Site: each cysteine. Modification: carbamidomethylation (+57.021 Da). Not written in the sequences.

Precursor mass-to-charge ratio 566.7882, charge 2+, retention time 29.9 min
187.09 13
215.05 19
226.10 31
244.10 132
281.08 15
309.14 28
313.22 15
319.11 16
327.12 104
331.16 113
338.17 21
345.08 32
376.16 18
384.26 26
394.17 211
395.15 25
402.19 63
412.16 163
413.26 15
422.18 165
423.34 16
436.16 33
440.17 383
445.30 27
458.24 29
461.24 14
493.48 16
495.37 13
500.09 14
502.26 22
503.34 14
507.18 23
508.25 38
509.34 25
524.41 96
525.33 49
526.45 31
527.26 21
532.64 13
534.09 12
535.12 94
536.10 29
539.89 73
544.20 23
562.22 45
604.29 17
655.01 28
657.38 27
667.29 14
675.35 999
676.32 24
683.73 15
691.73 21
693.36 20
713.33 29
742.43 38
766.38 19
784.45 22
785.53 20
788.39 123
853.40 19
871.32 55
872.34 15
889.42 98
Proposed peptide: ENTIICASPK - uncertain; or ENTILCASPK - uncertain
The sequence fits with Ile and with Leu.
Measured neutral mass: 1131.562 Da
Annotation for the leading candidate: 675.35 (y6), 440.17 (b4-18), 244.10 (b2 or y2), 788.39 (y7), 331.16 (y3), 327.12 (b3-18), 889.42 (y8), 402.19 (y4), 871.32 (b8-18), 562.22 (y5), 345.08 (b3), 458.24 (b4), 713.33 (b6-18), 657.38 (y6-18), 384.26 (y4-18), 676.32 (y6 iso1), 544.20 (y5-18), 784.45 (b7-18), 502.26 (y9^2), 338.17 (y6^2)

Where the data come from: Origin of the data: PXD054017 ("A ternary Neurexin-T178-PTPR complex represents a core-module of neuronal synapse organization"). The study covers Mus musculus and Rattus norvegicus. Sample details: material: brain membrane fraction; treatment: affinity purification with anti-NRX1-3; method: Orbitrap Elite, CID top10. Proteins were subjected to digestion with trypsin. MS/MS fragmentation: CID. Expect fragment mass errors of up to 0.5 m/z.